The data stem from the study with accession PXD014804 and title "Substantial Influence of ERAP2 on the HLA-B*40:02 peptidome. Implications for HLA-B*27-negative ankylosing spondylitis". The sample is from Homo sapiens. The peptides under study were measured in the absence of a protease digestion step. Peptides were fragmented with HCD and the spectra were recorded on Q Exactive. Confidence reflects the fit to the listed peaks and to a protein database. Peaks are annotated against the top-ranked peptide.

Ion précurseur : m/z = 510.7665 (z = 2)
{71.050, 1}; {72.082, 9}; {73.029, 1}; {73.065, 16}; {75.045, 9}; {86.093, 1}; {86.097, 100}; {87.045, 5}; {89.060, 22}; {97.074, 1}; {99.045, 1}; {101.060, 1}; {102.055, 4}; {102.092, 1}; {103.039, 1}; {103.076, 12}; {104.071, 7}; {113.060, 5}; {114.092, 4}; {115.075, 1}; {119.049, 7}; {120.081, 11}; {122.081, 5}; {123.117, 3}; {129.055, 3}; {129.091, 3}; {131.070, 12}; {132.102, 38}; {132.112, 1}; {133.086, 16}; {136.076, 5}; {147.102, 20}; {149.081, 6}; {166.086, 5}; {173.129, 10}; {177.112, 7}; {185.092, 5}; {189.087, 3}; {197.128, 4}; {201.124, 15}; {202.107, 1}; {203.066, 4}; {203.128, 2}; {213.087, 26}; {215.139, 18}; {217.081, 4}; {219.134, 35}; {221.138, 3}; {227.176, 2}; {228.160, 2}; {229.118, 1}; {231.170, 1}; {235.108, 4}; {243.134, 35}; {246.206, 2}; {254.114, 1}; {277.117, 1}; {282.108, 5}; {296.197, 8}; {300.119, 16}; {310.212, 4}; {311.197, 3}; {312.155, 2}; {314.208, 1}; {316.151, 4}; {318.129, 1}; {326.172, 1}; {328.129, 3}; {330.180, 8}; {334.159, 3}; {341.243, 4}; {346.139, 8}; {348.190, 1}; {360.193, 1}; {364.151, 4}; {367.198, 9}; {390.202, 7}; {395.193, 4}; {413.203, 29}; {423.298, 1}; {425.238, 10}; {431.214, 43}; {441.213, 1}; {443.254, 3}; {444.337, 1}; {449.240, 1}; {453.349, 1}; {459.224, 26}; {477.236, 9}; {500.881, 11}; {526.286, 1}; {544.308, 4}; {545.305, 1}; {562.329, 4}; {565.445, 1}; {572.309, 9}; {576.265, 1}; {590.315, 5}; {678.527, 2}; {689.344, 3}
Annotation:
* 132.102 = y1 +L
* 219.134 = y2 +S
* 334.159 = y3 +D
* 431.214 = y4 +P
* 243.134 = b2 +IE
* 390.202 = b3 +F
* 477.236 = b4 +S
* 590.315 = b5 +I
* 114.092 = y1-H2O
* 201.124 = y2-H2O
* 316.151 = y3-H2O
* 413.203 = y4-H2O
* 526.286 = y5-H2O
* 459.224 = b4-H2O
* 572.309 = b5-H2O
* 215.139 = a2
* 449.240 = a4
* 185.092 = int. PD-CO
* 203.066 = int. DS
* 213.087 = int. PD
* 235.108 = int. FS
* 277.117 = int. EF
* 282.108 = int. PDS-H2O
* 300.119 = int. PDS
* 326.172 = int. IPD
* 330.180 = int. FSI-H2O
* 346.139 = int. EFS-H2O
* 348.190 = int. FSI
* 364.151 = int. EFS
* 86.097 = Imm-L/I
* 102.055 = Imm-E
* 120.081 = Imm-F
Call: IEFSIPDSL
Confidence: 99%
Elemental formula: C47H73N9O16
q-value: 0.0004
From protein: Adenylate kinase 2, mitochondrial (AK2, P54819)
Location: 126-134
Species: Homo sapiens
Neutral mass: 1019.518 Da
Residues whose order the peaks leave open: I1-E2